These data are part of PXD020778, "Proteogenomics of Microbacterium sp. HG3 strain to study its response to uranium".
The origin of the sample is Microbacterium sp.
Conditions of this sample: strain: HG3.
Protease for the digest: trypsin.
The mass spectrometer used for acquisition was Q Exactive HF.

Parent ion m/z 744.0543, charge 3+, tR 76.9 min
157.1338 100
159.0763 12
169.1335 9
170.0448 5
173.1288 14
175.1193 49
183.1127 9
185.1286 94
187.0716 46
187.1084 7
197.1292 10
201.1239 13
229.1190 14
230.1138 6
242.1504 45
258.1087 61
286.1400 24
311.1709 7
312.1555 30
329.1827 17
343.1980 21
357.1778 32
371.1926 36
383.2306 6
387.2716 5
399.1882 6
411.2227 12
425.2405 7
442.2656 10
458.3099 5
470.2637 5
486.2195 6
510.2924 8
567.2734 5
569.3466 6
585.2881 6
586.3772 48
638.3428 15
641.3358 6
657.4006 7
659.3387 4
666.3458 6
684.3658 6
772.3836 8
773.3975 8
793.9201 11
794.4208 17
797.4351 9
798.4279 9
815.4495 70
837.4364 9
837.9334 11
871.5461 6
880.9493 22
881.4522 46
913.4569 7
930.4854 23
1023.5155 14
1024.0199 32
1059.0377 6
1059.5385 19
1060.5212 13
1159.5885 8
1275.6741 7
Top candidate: IAGEVSSPVDVVFDGGDAALRR (prob. 0.99)
Modified residues: none; Chemical formula: C96H156N28O33; Calculated monoisotopic mass: 2229.1390 Da; Precursor error: +0.9 ppm; Explained intensity: 87%; Cleavages seen: 12 of 21; From protein: Leucine--tRNA ligase (leuS, A0A4Y4B777); Neutral mass: 2229.141 Da; Order not shown by the fragments: P8-D10, V11-F13, G15-D17, A18-R21
Explained peaks: 157.1338: a2+ | 185.1286: b2+ | 815.4495: y8+ | 258.1087: internal AGE | 175.1193: y1+ | 586.3772: y5+ | 187.0716: internal GE | 881.4522: y17++ isotope | 242.1504: b3+ | 371.1926: b4+ | 1024.0199: y20++ isotope | 357.1778: internal AGEV | 312.1555: internal PVD | 286.1400: internal GEV | 930.4854: y9+ | 880.9493: y17++ | 343.1980: a4+ | 1059.5385: y10-H2O+ | 794.4208: y15++ isotope | 638.3428: y12++ | 1023.5155: y20++ | 229.1190: internal EV | 1060.5212: y10-NH3+ | 201.1239: internal EV-CO | 159.0763: internal GE-CO | 411.2227: internal PVDV | 793.9201: y15++ | 837.9334: y16++ isotope | 197.1292: internal PV | 442.2656: a5+ | 797.4351: y8-H2O+ | 798.4279: y8-NH3+ | 169.1335: internal PV-CO | 837.4364: y16++ | 1159.5885: y11-NH3+ | 510.2924: internal PVDVV | 1275.6741: y12+ | 913.4569: y9-NH3+ | 187.1084: internal VS | 569.3466: y5-NH3+ | 1059.0377: y21++ | 399.1882: internal SPVD | 470.2637: b5+